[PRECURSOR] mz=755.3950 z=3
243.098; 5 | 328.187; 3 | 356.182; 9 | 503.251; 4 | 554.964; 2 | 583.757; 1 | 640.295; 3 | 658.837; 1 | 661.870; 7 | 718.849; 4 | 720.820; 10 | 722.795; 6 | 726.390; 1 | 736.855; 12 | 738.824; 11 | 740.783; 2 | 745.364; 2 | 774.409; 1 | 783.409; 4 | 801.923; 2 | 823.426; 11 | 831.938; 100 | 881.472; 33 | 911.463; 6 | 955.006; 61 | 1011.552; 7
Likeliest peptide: [+42.0106]-AEIFVPNEAALRHNLAEATR, good, 90%
Modified residues: acetylation on the N-terminus
Backbone bonds with an ion: 9 of 19
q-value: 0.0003
Protein match: Uncharacterized protein (CHLRE_18g749397v5, A0A2K3CNJ8)
Protein positions: 2-21
Marked peaks: 831.938 [y15(2+)]; 955.006 [y17(2+)]; 881.472 [y16(2+)]; 823.426 [y15-17(2+)]; 356.182 [b3]; 661.870 [y12(2+)]; 1011.552 [y18(2+)]; 911.463 [y8]; 243.098 [b2]; 783.409 [y14(2+)]; 503.251 [b4]; 328.187 [a3]; 774.409 [y7]; 726.390 [y13(2+)]

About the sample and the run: The sample material stems from Chlamydomonas reinhardtii. Recorded for this sample: material: isolated lipid droplets; treatment: nitrogen starvation; genotype: abhd1-2 knockout. The protease used was trypsin. Instrument for these spectra: Q Exactive HF.